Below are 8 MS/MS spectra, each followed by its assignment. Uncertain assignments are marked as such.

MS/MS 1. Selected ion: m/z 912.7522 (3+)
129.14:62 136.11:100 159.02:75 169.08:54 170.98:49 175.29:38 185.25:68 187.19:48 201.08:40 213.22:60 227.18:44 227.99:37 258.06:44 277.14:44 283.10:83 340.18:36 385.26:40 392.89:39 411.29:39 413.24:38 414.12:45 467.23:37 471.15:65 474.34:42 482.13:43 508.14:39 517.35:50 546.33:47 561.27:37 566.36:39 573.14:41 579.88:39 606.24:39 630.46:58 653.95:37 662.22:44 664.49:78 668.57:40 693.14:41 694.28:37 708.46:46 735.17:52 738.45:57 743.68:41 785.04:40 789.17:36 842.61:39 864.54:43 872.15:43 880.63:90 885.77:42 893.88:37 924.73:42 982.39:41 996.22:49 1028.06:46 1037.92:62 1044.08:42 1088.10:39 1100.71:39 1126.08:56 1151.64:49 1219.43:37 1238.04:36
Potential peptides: unassigned

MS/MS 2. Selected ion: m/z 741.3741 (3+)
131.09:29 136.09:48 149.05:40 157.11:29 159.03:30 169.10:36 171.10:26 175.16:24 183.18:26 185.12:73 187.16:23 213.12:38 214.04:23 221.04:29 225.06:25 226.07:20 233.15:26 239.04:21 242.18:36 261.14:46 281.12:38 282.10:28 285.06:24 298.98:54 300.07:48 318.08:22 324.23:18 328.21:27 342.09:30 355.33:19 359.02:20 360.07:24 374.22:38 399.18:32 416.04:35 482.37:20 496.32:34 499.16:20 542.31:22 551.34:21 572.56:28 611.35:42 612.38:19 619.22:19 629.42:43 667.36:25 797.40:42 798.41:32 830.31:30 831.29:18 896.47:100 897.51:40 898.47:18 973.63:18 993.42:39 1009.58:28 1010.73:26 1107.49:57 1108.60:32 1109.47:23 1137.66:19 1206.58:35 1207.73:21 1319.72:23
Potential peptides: no peptide assigned

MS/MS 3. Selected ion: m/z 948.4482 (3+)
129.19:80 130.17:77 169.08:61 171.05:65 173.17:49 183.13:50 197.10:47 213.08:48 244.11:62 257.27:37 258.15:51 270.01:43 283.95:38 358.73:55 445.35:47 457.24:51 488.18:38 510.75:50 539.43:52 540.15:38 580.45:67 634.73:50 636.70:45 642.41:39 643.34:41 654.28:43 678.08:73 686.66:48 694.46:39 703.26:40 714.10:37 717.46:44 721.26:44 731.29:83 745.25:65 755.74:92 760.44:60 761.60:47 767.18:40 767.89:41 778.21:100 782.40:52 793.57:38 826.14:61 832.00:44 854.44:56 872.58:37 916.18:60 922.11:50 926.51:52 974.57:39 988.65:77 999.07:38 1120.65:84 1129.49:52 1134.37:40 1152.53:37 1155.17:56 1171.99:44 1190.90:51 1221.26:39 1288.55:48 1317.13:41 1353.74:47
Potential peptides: none found

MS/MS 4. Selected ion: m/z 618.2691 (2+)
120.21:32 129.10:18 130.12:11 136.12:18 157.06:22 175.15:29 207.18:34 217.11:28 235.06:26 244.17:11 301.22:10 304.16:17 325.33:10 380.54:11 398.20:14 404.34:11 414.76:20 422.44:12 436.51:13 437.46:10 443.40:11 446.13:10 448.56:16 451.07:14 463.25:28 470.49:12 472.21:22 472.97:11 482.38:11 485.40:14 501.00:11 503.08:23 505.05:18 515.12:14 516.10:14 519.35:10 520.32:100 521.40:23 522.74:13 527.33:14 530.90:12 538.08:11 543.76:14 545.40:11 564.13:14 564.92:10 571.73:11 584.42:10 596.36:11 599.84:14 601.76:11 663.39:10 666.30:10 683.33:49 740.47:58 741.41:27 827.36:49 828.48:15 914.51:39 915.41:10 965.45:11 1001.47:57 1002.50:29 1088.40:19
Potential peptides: not identified

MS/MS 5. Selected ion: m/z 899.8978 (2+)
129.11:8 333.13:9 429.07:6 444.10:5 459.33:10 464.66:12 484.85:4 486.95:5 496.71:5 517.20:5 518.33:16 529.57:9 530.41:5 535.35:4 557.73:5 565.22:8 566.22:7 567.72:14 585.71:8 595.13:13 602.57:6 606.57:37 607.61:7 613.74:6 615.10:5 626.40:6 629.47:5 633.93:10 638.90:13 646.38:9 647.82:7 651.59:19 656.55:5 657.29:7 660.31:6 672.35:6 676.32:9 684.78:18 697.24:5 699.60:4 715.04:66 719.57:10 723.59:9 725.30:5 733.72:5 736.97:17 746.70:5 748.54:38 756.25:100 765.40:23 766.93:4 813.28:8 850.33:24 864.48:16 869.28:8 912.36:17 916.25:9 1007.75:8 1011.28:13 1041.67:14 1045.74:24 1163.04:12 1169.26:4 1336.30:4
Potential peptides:
* NS[Phospho]FGFDT[Phospho]LK[Acetyl]VLGQK[Acetyl] as its M+1 isotope [fair, 70%]
* [Acetyl]-NS[Phospho]FGFDT[Phospho]LKVLGQK[Acetyl] as its M+1 isotope [speculative, 25%]
Ion assignments (top candidate): y6 or b13-H3PO4++ at 756.25 | b6 at 748.54 | b9++ at 606.57 | precursor-H3PO4++ at 850.33 | b7-NH3 at 912.36 | y11-H2O++ at 676.32 | y7 at 869.28 | b3 at 429.07 | b5-H2O at 615.10 | b9-H3PO4++ at 557.73 | b5-H3PO4 at 535.35

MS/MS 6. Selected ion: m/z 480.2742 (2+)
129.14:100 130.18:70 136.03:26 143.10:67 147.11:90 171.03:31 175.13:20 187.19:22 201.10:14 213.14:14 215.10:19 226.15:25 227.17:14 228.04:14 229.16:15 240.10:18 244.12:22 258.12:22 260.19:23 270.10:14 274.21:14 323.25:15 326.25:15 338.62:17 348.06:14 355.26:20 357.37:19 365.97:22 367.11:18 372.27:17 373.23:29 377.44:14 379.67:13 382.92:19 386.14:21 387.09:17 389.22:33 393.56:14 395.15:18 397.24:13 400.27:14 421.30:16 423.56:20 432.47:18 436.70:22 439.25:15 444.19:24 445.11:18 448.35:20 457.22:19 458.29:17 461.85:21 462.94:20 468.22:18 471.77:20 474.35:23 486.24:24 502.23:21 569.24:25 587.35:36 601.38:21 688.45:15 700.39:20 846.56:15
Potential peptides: no reliable match

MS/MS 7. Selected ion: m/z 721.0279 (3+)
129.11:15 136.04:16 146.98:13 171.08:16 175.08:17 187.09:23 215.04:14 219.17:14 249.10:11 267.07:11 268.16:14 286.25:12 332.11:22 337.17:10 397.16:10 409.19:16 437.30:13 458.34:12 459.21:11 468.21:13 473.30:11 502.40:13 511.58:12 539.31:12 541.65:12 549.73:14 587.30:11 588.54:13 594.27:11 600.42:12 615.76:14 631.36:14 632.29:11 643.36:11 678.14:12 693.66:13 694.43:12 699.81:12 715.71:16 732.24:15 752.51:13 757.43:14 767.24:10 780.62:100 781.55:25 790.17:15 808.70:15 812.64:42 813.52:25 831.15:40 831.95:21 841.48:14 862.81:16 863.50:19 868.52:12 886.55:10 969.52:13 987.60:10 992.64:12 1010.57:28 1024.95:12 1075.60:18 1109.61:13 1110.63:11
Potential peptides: not identified

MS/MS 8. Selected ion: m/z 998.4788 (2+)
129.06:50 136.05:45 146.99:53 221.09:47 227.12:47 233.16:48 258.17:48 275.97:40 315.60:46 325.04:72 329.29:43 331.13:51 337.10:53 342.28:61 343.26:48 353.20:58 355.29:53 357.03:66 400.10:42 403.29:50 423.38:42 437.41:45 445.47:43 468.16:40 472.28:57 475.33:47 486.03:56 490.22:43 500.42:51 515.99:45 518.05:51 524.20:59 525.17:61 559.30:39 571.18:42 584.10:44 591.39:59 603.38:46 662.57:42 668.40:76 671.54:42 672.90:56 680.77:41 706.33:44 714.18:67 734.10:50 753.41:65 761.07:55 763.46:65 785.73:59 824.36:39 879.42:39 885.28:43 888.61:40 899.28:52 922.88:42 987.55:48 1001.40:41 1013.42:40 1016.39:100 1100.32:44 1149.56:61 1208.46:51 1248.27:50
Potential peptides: unknown

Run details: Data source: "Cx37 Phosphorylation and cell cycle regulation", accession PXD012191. The sample derives from Mus musculus. Cx37 immunoprecipitated (anti-V5 or anti-Cx37), SDS-PAGE, Coomassie band excised, in-gel trypsin digestion, C18 desalting; nanoLC on 50 cm EASY-Spray C18, positive ESI, Orbitrap Fusion Lumos MS/MS. Acquisition was done on Orbitrap Fusion Lumos. The fragment scans are low resolution (about ±0.5 m/z).